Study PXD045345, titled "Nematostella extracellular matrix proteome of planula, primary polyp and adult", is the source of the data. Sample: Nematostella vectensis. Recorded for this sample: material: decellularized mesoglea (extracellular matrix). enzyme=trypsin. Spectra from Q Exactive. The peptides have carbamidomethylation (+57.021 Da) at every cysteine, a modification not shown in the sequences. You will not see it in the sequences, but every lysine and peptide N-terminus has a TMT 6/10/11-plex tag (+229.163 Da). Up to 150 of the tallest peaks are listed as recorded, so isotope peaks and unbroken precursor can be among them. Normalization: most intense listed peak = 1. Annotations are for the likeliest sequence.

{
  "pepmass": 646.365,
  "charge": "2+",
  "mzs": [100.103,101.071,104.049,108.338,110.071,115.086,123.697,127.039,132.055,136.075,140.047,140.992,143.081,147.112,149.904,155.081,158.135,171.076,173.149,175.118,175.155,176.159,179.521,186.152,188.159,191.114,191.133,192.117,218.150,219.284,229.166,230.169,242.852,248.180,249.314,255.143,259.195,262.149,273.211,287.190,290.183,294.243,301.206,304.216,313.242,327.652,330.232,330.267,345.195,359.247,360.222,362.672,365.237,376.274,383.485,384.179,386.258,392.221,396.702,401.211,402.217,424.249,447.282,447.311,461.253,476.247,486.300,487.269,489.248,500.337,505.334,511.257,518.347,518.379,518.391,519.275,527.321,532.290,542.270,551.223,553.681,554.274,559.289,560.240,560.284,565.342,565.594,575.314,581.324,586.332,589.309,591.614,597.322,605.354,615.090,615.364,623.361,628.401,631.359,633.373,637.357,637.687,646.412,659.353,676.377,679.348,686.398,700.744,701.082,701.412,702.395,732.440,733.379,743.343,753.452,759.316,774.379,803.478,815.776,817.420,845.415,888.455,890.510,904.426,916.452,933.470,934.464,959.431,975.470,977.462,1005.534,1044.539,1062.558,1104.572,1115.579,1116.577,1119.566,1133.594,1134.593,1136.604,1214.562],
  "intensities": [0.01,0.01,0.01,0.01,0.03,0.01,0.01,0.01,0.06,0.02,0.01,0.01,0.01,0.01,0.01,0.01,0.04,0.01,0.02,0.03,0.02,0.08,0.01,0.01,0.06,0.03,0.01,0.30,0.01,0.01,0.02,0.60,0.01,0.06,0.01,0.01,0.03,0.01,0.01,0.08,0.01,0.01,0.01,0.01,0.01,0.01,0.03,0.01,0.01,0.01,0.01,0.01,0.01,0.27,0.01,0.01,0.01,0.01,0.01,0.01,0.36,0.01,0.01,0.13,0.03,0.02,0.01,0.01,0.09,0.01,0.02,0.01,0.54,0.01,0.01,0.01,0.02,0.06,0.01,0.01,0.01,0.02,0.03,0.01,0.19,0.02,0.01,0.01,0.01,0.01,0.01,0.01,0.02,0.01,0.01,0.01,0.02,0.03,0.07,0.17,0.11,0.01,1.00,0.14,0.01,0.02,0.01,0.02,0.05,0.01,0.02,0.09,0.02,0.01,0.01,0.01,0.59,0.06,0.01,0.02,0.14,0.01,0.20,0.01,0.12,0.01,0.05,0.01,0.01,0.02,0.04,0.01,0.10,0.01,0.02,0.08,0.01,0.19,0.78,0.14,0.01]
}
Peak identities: 115.086 = int(AA-CO), 143.081 = int(AA), 230.169 = cleaved tag, 259.195 = a1, 287.190 = b1, 359.247 = y1-NH3, 376.274 = y1, 402.217 = b2, 447.311 = y2, 461.253 = a3, 489.248 = b3, 500.337 = y3-H2O, 518.347 = y3, 532.290 = a4, 542.270 = b4-H2O, 560.284 = b4, 615.364 = y4-H2O, 631.359 = a5, 633.373 = y4, 637.357 = precursor-H2O(2+), 659.353 = b5, 732.440 = y5, 774.379 = b6, 803.478 = y6, 817.420 = a7, 845.415 = b7, 888.455 = a8, 890.510 = y7, 916.452 = b8, 1005.534 = y8
Possible peptides: {"GDSAVDAAK": "99%"}
Bonds covered: 8 of 8 | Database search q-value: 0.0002 | Measured neutral mass: 1290.715 Da | Order taken from the database: none